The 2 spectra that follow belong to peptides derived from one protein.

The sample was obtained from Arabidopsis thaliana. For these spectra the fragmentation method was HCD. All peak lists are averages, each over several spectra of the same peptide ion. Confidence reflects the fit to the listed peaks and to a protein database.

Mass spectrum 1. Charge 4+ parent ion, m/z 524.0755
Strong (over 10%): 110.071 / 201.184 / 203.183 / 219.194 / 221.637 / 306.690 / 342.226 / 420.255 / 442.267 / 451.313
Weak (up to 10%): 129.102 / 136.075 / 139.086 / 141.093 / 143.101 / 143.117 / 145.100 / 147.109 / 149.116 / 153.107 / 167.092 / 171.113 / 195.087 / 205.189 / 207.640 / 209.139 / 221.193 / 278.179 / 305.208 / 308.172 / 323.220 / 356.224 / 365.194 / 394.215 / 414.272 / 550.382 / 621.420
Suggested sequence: (itraq8)-HLGVAGLGGLGHVAVK(itraq8) (prob. 99%)
What each peak is: 451.313 y1 | 550.382 y2 | 621.420 y3 | 442.267 b1 | 221.637 b1++ | 278.179 b2++ | 306.690 b3++ | 356.224 b4++ | 420.255 b6++ | 414.272 a1 | 143.117 internal-LG-CO | 167.092 internal-GH-CO | 171.113 internal-LG | 195.087 internal-GH | 308.172 internal-LGH | 365.194 internal-GLGH | 110.071 immonium H | 305.208 cleaved tag

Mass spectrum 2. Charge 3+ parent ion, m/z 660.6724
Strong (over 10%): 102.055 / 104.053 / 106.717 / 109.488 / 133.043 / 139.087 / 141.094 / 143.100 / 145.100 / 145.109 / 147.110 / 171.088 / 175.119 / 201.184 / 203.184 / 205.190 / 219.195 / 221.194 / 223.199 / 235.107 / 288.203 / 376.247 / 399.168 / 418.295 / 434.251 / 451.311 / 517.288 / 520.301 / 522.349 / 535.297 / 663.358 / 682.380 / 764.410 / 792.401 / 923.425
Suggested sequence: (itraq8)-ETQEMLDFC(cam)AK(itraq8) (prob. 99%)
What each peak is: 451.311 y1 | 522.349 y2 | 682.380 y3 | 434.251 b1 | 535.297 b2 | 663.358 b3 | 792.401 b4 | 923.425 b5 | 517.288 b2-H2O | 764.410 a4 | 102.055 immonium E | 104.053 immonium M | 133.043 immonium C(cam)

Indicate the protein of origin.
Probable cinnamyl alcohol dehydrogenase 9 (CAD9, P42734).

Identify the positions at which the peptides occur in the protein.
HLGVAGLGGLGHVAVK (186-201), ETQEMLDFCAK (308-318).

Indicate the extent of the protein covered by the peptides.
Coverage = 27/360 residues = 8%.